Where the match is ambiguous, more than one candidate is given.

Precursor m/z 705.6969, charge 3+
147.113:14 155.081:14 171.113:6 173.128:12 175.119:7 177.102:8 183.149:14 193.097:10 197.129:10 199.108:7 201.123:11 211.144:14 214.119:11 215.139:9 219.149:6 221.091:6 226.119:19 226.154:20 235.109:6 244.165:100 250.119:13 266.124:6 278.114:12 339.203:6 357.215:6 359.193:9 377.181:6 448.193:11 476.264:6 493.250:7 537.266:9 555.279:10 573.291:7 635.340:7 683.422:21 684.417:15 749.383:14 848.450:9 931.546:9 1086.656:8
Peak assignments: {"147.113": "y1 +K", "244.165": "y2 +P", "359.193": "y3 +D", "635.340": "y5 +YI", "749.383": "y6 +N", "848.450": "y7 +V", "357.215": "b3 +DKI", "226.154": "y2-H2O", "226.119": "b2-H2O", "339.203": "b3-H2O", "278.114": "int(GYG)", "377.181": "int(VNY)"}
Proposed sequence: DKITGQSLGYGFVNYIDPK, probability 0.90
Formula: C97H147N23O30; Cleavages seen: 7 of 18; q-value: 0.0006; Source protein: Isoform 1 of ELAV-like protein 4 (elavl4, Q7SZT7-2); Observed mass: 2114.069 Da; Order not fixed by the main ion series: D1-I3, T4-F12, Y15-I16

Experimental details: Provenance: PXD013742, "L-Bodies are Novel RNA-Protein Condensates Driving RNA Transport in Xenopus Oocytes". The sample comes from Xenopus laevis. Sample conditions: material: oocyte lysate, cross-linked, size-exclusion void-volume fractions; time: stage II oocyte. The digestion used trypsin. Run on Q Exactive.